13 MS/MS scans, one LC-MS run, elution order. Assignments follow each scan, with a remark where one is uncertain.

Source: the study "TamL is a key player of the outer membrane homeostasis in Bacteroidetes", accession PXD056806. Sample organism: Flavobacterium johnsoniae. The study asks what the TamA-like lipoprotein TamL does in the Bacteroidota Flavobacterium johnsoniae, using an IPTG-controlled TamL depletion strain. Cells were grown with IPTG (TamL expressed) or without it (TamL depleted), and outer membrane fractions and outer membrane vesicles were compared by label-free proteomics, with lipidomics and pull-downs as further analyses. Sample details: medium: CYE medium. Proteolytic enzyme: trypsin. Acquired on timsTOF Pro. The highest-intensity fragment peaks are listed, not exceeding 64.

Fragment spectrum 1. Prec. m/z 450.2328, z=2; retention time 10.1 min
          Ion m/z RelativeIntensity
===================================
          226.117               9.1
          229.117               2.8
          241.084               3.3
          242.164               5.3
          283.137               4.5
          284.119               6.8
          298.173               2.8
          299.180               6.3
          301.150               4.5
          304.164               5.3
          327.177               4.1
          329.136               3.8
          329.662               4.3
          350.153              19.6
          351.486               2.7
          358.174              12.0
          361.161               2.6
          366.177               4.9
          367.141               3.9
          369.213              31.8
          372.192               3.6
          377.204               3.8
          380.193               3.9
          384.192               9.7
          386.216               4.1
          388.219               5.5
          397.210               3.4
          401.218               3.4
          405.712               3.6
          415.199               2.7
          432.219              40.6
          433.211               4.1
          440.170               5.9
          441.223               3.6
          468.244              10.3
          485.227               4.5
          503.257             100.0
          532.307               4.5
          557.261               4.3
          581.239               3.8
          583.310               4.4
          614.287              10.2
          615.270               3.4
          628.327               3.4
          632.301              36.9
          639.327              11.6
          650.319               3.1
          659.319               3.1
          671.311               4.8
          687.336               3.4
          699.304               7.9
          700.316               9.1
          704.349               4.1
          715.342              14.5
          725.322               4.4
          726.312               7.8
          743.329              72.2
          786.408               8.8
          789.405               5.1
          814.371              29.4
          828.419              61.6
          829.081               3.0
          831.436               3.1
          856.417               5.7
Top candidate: ALT(-h2o)EAGAER (confidence 90%)
Mods: dehydration on T3
Error: +0.2 ppm
Order taken from the database: G6-A7, E8-R9
Peak identities: 304.164: y2 | 358.174: y7++ | 369.213: a4 | 397.210: b4 | 405.712: y8-H2O++ | 415.199: y4-NH3 | 432.219: y4 | 441.223: parent-H2O++ | 468.244: b5 | 503.257: y5 | 614.287: y6-H2O | 615.270: y6-NH3 | 632.301: y6 | 715.342: y7 | 828.419: y8

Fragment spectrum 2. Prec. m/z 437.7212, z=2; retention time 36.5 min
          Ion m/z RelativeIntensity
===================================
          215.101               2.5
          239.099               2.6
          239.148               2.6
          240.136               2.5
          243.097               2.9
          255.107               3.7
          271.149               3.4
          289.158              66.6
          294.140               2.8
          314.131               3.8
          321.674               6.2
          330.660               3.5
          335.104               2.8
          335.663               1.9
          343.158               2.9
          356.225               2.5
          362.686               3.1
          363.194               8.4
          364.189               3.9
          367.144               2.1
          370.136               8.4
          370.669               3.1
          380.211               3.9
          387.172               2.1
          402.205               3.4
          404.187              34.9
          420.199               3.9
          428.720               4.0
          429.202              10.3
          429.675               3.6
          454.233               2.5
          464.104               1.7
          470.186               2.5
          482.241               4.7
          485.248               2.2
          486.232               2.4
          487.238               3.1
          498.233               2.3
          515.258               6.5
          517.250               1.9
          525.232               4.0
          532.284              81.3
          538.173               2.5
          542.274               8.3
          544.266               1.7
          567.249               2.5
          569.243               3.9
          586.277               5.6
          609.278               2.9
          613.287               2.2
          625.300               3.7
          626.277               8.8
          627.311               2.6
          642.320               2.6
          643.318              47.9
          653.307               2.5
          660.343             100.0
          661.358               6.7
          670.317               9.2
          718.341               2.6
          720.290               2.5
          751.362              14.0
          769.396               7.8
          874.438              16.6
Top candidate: DVQKDNR (confidence 98%)
Mods: none
Error: -3.0 ppm
Order taken from the database: N6-R7
Peak identities: 215.101: b2 | 271.149: y2-H2O | 289.158: y2 | 321.674: y5-H2O++ | 343.158: b3 | 356.225: internal VQK | 380.211: y6++ | 404.187: y3 | 428.720: parent-H2O++ | 429.202: parent-NH3++ | 454.233: b4-NH3 | 515.258: y4-NH3 | 532.284: y4 | 569.243: b5-NH3 | 586.277: b5 | 642.320: y5-H2O | 643.318: y5-NH3 | 660.343: y5 | 874.438: parent

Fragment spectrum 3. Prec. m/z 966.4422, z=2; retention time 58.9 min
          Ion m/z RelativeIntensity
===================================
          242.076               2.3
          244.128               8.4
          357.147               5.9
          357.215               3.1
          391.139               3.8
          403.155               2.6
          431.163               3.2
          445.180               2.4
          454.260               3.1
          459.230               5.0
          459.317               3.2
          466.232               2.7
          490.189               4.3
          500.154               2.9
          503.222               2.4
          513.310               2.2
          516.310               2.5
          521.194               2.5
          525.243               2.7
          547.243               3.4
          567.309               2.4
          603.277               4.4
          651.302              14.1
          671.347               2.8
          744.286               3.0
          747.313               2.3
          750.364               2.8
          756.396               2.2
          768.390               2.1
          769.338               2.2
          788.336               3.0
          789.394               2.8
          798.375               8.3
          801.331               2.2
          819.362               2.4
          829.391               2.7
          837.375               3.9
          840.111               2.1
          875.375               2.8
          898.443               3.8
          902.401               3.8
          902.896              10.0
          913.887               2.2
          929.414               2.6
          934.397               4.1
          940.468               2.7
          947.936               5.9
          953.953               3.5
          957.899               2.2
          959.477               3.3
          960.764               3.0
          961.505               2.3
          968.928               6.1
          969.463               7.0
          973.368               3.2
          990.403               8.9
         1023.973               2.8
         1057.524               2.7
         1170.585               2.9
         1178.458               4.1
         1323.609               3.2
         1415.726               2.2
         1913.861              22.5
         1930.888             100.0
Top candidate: none found

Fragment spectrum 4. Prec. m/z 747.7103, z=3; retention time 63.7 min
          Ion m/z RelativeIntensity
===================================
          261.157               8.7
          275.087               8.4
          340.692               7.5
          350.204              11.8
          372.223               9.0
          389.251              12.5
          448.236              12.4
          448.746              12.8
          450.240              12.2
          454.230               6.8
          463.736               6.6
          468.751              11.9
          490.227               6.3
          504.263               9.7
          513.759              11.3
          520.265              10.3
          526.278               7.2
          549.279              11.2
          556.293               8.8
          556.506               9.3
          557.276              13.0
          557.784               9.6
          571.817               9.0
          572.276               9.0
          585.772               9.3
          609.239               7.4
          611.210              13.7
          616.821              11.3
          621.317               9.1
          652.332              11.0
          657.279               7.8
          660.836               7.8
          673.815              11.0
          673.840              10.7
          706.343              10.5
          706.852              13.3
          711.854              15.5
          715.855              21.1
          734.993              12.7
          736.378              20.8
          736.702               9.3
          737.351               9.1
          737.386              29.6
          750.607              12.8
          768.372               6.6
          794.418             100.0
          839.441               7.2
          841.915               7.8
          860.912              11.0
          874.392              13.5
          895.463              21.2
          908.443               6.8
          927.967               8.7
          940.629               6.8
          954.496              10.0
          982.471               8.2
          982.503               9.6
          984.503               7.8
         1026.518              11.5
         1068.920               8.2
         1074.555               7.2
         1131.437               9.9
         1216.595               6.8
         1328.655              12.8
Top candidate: KPLDQAAN(deam)SVSFSTGSFNTLR (confidence 55%) or KPLDQ(deam)AANSVSFSTGSFNTLR (confidence 30%)
The peaks do not settle the modification site.
Peak identities, taking the likeliest candidate: 372.223: y3-NH3 | 389.251: y3 | 448.236: y8++ | 454.230: internal PLDQ | 463.736: b9++ | 504.263: b10-H2O++ | 621.317: b12-H2O++ | 673.840: b13++ | 715.855: b14-NH3++ | 737.386: y6 | 794.418: y7 | 839.441: b8 | 860.912: b17-H2O++ | 895.463: y8 | 908.443: b9-H2O | 982.503: y9 | 1216.595: y11 | 1328.655: b13-H2O

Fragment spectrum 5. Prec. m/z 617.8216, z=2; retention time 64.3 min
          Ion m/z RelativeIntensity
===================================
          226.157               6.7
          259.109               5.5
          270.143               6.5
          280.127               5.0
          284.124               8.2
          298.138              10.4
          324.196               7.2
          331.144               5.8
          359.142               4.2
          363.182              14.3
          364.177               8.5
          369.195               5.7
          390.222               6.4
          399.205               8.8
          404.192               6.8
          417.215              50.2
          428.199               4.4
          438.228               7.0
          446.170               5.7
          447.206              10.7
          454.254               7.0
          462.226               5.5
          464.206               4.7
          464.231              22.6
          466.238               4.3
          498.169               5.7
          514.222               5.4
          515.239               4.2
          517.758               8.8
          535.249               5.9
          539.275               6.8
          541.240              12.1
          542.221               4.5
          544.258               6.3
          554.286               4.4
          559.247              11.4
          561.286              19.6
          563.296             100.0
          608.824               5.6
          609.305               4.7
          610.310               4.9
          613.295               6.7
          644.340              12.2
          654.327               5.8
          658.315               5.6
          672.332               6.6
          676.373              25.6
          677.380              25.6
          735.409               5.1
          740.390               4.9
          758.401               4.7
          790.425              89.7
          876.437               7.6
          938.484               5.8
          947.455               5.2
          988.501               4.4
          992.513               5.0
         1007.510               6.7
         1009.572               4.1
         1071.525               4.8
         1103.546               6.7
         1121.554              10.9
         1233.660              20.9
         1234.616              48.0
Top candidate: IN(-nh3)SFNLVTGMR (confidence 35%)
Peak identities: 270.143: a3 | 280.127: b3-H2O | 298.138: b3 | 363.182: y3 | 446.170: internal N(-nh3)SFN | 447.206: y4-NH3 | 464.231: y4 | 541.240: b5-H2O | 542.221: b5-NH3 | 559.247: b5 | 563.296: y5 | 609.305: parent-NH3++ | 644.340: a6 | 654.327: b6-H2O | 672.332: b6 | 676.373: y6 | 790.425: y7 | 1007.510: y9-NH3 | 1103.546: y10-H2O | 1121.554: y10 | 1234.616: parent

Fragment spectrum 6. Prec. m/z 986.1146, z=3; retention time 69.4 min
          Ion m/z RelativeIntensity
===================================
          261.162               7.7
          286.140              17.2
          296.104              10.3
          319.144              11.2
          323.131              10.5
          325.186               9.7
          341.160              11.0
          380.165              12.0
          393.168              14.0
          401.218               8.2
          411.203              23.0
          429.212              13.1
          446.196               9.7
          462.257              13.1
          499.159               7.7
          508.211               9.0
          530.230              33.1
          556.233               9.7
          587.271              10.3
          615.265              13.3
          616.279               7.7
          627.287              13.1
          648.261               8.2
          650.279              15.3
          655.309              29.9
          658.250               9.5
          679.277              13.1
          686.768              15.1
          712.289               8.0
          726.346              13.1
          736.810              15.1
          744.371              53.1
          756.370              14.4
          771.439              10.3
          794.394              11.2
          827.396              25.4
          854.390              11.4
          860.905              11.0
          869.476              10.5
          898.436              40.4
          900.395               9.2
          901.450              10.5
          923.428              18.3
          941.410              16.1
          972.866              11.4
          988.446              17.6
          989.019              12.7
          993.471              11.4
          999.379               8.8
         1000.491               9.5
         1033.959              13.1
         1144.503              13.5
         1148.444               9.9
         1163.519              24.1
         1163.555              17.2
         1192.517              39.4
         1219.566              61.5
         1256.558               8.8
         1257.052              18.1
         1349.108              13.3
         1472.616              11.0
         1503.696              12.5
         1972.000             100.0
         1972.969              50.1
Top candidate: GNASVN(deam)AYYQADNTPVAGYTAATVYMDK (confidence 80%)
Peak identities: 286.140: internal VN(deam)A | 325.186: internal PVAG | 401.218: a5 | 411.203: b5-H2O | 429.212: b5 | 556.233: y4 | 615.265: b7 | 655.309: y5 | 756.370: y6 | 794.394: y15++ | 827.396: y7 | 898.436: y8 | 900.395: y17-NH3++ | 941.410: b9 | 1219.566: y11 | 1349.108: y25-NH3++

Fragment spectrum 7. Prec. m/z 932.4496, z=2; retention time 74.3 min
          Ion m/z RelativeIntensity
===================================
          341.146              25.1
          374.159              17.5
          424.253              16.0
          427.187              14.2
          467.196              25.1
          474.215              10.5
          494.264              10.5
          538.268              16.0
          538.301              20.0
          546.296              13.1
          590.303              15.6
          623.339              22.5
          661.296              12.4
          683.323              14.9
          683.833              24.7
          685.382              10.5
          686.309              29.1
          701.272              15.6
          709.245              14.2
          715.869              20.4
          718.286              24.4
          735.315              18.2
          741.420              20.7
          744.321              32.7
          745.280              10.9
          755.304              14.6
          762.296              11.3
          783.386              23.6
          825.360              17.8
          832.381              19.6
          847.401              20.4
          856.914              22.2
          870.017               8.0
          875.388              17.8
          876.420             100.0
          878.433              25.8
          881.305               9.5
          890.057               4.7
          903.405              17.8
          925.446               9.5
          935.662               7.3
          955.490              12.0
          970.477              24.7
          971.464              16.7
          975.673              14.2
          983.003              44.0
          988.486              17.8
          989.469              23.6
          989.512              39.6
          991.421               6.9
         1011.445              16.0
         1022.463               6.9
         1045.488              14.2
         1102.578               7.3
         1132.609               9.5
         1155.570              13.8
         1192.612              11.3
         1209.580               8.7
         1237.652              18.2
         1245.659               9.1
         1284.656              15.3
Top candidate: N(deam)VNSGASMLLGPTMDSLR (confidence 35%) or NVN(deam)SGASMLLGPTMDSLR (confidence 25%)
The peaks do not settle the modification site.
Peak identities, taking the likeliest candidate: 715.869: y14-H2O++ | 745.280: b8-NH3 | 762.296: b8 | 875.388: b9 | 876.420: y8 | 970.477: b10-H2O | 971.464: b10-NH3 | 988.486: b10 | 989.512: y9 | 1045.488: b11 | 1102.578: y10

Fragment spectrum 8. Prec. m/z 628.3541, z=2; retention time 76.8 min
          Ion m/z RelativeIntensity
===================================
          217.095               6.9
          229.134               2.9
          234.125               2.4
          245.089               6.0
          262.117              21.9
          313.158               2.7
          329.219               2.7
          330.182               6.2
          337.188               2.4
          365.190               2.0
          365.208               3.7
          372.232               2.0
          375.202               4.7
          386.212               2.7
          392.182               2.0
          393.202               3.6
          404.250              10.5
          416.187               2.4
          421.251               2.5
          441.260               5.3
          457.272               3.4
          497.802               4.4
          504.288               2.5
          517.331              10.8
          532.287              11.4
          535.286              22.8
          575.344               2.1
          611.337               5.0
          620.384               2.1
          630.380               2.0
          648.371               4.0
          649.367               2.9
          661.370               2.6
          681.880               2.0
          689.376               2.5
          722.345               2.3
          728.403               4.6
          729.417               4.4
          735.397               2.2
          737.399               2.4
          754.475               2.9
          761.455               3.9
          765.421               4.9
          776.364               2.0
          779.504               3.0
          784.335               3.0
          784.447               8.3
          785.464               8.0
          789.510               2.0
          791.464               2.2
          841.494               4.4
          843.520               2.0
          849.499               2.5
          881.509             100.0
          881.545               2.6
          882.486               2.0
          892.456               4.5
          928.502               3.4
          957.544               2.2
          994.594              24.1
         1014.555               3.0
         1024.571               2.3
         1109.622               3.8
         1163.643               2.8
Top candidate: FNLPN(-nh3)GLLGISK (confidence 40%)
Peak identities: 234.125: a2 | 245.089: b2-NH3 | 262.117: b2 | 329.219: y3-H2O | 375.202: b3 | 404.250: y4 | 441.260: y9++ | 497.802: y10++ | 517.331: y5 | 535.286: internal PN(-nh3)GLLG | 722.345: b7-NH3 | 784.447: y8 | 881.509: y9 | 892.456: b9-NH3 | 994.594: y10

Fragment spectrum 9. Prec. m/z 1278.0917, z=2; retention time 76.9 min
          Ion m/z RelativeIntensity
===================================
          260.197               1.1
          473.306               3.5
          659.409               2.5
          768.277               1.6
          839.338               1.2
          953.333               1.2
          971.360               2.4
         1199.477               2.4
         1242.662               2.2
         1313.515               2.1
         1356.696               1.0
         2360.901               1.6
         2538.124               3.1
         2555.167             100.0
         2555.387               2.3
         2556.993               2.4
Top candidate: GFDYGNN(deam)AMDINPEDIESVNVLK (confidence 35%) or GFDYGN(deam)NAMDINPEDIESVNVLK (confidence 35%)
The peaks do not settle the modification site.
Peak identities, taking the likeliest candidate: 260.197: y2 | 473.306: y4 | 659.409: y6 | 971.360: b9 | 1199.477: b11 | 1242.662: y11 | 1313.515: b12 | 1356.696: y12 | 2555.167: parent

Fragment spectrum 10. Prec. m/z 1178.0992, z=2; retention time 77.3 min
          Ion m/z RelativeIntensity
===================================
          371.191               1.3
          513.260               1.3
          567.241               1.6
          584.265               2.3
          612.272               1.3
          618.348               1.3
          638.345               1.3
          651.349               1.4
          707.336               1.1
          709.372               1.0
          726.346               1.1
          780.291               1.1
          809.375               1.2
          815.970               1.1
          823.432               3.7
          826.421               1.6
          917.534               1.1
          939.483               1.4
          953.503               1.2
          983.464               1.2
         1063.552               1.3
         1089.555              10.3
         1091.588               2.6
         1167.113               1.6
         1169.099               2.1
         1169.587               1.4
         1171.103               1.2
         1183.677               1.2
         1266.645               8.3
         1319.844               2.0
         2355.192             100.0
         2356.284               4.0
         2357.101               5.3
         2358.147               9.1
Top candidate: DPNGNIIVN(deam)SAGIPLATNGFDVR (confidence 30%) or DPN(deam)GNIIVNSAGIPLATNGFDVR (confidence 10%)
The peaks do not settle the modification site.
Peak identities, taking the likeliest candidate: 707.336: y6 | 709.372: y14++ | 823.432: b8 | 1063.552: y21-NH3++ | 1089.555: y10 | 1169.099: parent-H2O++ | 1169.587: parent-NH3++ | 1266.645: b13 | 2355.192: parent

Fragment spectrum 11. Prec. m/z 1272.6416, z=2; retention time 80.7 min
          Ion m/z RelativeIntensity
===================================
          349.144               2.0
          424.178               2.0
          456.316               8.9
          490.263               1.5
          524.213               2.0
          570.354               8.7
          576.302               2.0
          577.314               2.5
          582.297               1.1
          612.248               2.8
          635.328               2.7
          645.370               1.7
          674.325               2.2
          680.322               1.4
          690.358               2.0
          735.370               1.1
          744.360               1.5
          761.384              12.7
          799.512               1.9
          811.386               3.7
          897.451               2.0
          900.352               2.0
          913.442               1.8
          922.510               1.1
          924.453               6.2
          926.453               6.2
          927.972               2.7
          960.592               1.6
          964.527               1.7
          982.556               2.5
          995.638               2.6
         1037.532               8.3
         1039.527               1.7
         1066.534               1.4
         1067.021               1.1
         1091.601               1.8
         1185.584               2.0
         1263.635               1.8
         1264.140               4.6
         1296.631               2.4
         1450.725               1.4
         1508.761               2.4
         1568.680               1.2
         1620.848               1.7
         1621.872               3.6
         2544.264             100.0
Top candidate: IDALYNAYIGSDASMFEINPVLK (confidence 90%)
Mods: none
Error: +2.7 ppm
Order taken from the database: I1-L4, S11-D12, A13-I18, P20-K23
Peak identities: 456.316: y4 | 570.354: y5 | 576.302: b5 | 690.358: b6 | 744.360: b7-NH3 | 761.384: b7 | 924.453: b8 | 927.972: y17++ | 1037.532: b9 | 1066.534: y19++ | 1263.635: parent-H2O++ | 1264.140: parent-NH3++ | 1296.631: b12 | 1450.725: y13 | 1568.680: b15-NH3 | 1620.848: y15 | 2544.264: parent

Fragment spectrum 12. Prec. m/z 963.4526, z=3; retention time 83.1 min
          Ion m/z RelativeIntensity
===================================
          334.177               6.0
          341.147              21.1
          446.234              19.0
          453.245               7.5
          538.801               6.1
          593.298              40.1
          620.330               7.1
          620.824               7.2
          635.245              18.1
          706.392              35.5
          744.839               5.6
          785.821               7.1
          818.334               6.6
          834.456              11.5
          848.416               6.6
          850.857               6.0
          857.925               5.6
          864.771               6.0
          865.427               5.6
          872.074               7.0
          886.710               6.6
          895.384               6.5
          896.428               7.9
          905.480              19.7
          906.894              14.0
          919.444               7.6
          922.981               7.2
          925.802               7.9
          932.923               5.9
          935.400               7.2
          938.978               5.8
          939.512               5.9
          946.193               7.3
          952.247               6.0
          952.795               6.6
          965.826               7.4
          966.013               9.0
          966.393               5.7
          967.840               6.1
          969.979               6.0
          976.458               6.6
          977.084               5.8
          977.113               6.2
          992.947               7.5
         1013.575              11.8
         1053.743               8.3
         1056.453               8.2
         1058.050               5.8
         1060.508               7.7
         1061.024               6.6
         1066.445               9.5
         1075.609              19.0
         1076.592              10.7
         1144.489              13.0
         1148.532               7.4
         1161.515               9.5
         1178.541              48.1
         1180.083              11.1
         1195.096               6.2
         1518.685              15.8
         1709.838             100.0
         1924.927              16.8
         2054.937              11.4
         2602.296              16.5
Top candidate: LMNTENN(deam)FTLPGADMYLGAQLFDGVR (confidence 30%) or LMNTEN(deam)NFTLPGADMYLGAQLFDGVR (confidence 30%) or LMN(deam)TENNFTLPGADMYLGAQLFDGVR (confidence 25%)
The peaks do not settle the modification site.
Peak identities, taking the likeliest candidate: 334.177: internal YLG | 341.147: internal PGAD | 446.234: y4 | 453.245: y8++ | 593.298: y5 | 635.245: internal PGADMY | 706.392: y6 | 818.334: b7 | 834.456: y7 | 905.480: y8 | 1066.445: b9 | 1075.609: y10 | 1161.515: b10-H2O | 1709.838: y16 | 2054.937: b19

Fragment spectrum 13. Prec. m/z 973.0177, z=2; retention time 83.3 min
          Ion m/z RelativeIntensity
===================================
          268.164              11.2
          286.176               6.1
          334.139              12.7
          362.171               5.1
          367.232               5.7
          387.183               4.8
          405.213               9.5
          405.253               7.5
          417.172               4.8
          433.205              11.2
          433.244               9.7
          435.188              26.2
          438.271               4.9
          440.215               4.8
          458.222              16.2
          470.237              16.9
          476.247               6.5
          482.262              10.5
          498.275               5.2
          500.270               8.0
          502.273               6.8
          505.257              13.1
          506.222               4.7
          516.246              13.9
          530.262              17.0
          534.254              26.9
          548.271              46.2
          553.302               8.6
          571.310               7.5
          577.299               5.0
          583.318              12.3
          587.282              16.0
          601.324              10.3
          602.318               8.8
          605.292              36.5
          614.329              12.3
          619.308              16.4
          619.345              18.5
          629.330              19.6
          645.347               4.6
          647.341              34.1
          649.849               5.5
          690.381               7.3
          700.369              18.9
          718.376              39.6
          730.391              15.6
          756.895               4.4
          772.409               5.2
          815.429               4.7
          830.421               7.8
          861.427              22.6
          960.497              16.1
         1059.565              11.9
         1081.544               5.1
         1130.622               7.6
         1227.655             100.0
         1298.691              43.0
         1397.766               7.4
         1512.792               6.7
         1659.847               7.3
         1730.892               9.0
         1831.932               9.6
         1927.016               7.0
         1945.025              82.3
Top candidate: ITAFDVAPAVVMFLGEHK (confidence 99%)
Mods: none
Error: +1.5 ppm
Order taken from the database: G15-K18
Peak identities: 268.164: b3-H2O | 286.176: b3 | 334.139: internal AFD | 362.171: internal FDV | 367.232: internal PAVV | 405.253: a4 | 433.205: internal AFDV | 433.244: b4 | 435.188: internal TAFD | 470.237: y4 | 498.275: internal PAVVM | 530.262: b5-H2O | 548.271: b5 | 583.318: y5 | 614.329: y11++ | 619.345: a6 | 629.330: b6-H2O | 647.341: b6 | 649.849: y12++ | 690.381: y13-H2O++ | 700.369: b7-H2O | 718.376: b7 | 730.391: y6 | 756.895: y14++ | 815.429: b8 | 830.421: y15++ | 861.427: y7 | 960.497: y8 | 1059.565: y9 | 1227.655: y11 | 1298.691: y12 | 1397.766: y13 | 1512.792: y14 | 1659.847: y15 | 1730.892: y16 | 1831.932: y17 | 1945.025: parent